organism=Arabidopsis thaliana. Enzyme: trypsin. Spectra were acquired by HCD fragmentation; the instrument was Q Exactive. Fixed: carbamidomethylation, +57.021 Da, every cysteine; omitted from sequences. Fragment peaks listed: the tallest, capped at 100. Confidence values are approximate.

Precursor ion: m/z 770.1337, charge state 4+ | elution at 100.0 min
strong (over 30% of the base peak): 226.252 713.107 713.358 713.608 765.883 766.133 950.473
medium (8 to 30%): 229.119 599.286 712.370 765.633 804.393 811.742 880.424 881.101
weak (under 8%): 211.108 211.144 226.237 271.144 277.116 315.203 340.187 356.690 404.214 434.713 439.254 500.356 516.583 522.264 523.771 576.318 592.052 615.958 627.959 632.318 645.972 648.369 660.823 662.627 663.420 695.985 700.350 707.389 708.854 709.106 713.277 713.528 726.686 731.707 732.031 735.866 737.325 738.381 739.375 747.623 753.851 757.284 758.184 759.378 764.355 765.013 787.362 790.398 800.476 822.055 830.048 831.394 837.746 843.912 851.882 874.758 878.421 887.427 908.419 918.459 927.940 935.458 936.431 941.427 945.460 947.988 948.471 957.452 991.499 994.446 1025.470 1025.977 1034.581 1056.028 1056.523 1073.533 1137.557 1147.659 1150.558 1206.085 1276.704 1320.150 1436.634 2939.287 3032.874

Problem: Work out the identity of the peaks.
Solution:
* 500.356 = y4+
* 663.420 = y5+ +Y
* 800.476 = y6+ +H
* 1034.581 = y8+ +YA
* 1147.659 = y9+ +I
* 1276.704 = y10+ +E
* 707.389 = y11++ +H
* 947.988 = y15++
* 632.318 = y15+++
* 991.499 = y16++ +S
* 1056.028 = y17++ +E
* 1137.557 = y18++ +Y
* 1206.085 = y19++ +H
* 804.393 = y19+++
* 1320.150 = y21++ +EV
* 880.424 = y21+++
* 950.473 = y23+++ +PI
* 713.107 = y23++++
* 229.119 = b2+ +EV
* 439.254 = b4+ +PI
* 935.458 = b23+++
* 211.108 = b2-H2O+
* 765.633 = prec-H2O++++
* 765.883 = prec-NH3++++
* 340.187 = PIE internal
* 576.318 = PIEVH internal
* 739.375 = PIEVHY internal
* 713.358 = y23++++ isotope
* 713.608 = y23++++ 2nd isotope
* 766.133 = prec-NH3++++ isotope
* 1056.523 = y17++ isotope

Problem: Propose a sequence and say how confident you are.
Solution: EVPIEVHYESFGNYHEIYAHYLIVR
Match confidence: 99%